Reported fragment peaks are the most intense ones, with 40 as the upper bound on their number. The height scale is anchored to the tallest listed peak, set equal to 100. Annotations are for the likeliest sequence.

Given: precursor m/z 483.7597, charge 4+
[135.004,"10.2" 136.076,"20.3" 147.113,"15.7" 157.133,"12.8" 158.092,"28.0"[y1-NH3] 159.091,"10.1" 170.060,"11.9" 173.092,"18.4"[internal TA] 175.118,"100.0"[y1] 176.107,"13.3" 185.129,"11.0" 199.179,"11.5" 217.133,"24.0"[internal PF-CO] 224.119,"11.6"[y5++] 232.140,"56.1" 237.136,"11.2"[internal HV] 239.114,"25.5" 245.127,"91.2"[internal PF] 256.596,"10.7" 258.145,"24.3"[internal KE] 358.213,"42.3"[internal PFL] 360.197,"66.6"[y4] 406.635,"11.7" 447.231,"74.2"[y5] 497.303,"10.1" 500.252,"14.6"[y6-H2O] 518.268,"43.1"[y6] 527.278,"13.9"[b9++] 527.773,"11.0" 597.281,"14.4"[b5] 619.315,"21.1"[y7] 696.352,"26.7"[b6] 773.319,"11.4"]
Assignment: AKEMHVPFLIFTASGGAR
Posterior probability: 90%
Formula: C88H138N24O23S
Calculated mass: 1931.0087 Da
Explained intensity: 71%
Bond coverage: 8 of 17
Neutral mass: 1931.010 Da
Order taken from the database: A1-H5, P7-L9, I10-F11, G15-A17

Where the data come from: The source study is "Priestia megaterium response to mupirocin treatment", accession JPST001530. The sample analysed here came from Priestia megaterium NBRC 15308 = ATCC 14581. Experimental condition: strain: NBRC 15308 (ATCC 14581). Digestion: trypsin. MS instrument: Q Exactive.